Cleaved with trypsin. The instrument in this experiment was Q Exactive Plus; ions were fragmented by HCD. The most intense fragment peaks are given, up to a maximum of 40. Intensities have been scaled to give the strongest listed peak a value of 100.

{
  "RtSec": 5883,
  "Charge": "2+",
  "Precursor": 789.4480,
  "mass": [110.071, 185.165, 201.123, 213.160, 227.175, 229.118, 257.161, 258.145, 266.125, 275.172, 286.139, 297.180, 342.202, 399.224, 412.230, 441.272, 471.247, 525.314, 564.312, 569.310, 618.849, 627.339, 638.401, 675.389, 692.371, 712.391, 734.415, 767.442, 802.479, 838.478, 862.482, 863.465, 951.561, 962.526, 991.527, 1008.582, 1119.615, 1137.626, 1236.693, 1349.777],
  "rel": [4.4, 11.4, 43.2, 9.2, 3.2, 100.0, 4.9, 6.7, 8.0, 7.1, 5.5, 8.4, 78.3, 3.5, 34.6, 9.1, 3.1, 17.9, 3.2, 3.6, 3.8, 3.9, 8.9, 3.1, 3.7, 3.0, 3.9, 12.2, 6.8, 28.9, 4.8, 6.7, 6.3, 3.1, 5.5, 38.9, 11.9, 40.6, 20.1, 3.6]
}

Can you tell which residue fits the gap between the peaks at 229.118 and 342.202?
The gap amounts to 113.084; the matching residue is leucine or isoleucine (L/I) at residue mass 113.084.

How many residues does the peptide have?
Its length is 14 residues.

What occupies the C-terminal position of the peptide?
Lysine, written K.

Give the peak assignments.
275.172 → y2 +QK
412.230 → y3 +H
525.314 → y4 +L
638.401 → y5 +I
767.442 → y6 +E
838.478 → y7 +A
951.561 → y8 +L
1008.582 → y9 +G
1137.626 → y10 +E
1236.693 → y11 +V
618.849 → y11 2+
1349.777 → y12 +L
675.389 → y12 2+
229.118 → b2 +DL
342.202 → b3 +L
441.272 → b4 +V
627.339 → b6 +EG
257.161 → y2-H2O
258.145 → y2-NH3
1119.615 → y10-H2O
201.123 → a2
185.165 → int LV-CO
213.160 → int LV
227.175 → int LL
266.125 → int HQ
286.139 → int VEG
399.224 → int LVEG
110.071 → immonium H

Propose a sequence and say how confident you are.
1. DLLVEGLAEILHQK, secure

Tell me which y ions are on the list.
y2, y3, y4, y5, y6, y7, y8, y9, y10, y11 and y12.

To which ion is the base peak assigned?
The m/z 229.118 peak is b2, meaning the first 2 residues (DL), charge 1+.

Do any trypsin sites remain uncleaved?
Missed cleavages: none.